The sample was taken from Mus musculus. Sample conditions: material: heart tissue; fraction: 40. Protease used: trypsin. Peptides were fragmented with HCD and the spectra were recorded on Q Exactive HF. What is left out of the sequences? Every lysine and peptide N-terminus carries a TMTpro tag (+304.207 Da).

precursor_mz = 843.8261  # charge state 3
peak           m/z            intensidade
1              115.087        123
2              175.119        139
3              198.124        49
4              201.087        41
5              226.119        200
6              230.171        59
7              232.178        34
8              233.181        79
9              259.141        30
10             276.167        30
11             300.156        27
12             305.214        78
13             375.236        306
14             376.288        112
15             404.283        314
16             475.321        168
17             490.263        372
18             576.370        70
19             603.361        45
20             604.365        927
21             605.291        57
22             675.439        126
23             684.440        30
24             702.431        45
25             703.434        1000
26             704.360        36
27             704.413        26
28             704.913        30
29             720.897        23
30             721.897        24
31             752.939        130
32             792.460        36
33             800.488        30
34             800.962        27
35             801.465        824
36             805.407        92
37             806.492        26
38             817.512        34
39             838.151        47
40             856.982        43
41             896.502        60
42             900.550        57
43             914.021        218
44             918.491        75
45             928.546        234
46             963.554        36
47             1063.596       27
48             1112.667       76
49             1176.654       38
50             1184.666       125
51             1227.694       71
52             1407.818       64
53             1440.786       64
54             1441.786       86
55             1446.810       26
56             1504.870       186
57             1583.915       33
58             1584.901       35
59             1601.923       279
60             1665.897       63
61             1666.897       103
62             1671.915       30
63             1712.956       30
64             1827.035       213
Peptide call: VAEVPQPPGKITVDDVTR, secure, 99%
Molecular formula: C100[13C]14H191N25[15N]4O34 | Order not shown by the fragments: G9-K10
Ions assigned: y1 at 175.119, internal PQ-CO at 198.124, internal AE at 201.087, internal PQ at 226.119, y2-NH3 at 259.141, y2 at 276.167, internal AEV at 300.156, intact tag at 305.214, y3 at 375.236, a1 at 376.288, b1 at 404.283, b2 at 475.321, y4 at 490.263, a3 at 576.370, b3 at 604.365, y5 at 605.291, a4 at 675.439, internal PPGK at 684.440, b4 at 703.434, y6 at 704.360, y10^2 at 704.413, y10^2 isotope at 704.913, y11^2 at 752.939, y12-H2O^2 at 792.460, b5 at 800.488, y12^2 at 801.465, y7 at 805.407, b10^2 at 806.492, precursor-NH3^3 at 838.151, y13-NH3^2 at 856.982, a6 at 900.550, y14^2 at 914.021, y8 at 918.491, b6 at 928.546, y15^2 at 963.554, y17^2 at 1063.596, y10 at 1407.818, y11 at 1504.870, y12-H2O at 1583.915, y12-NH3 at 1584.901, y12 at 1601.923, y13-NH3 at 1712.956, y14 at 1827.035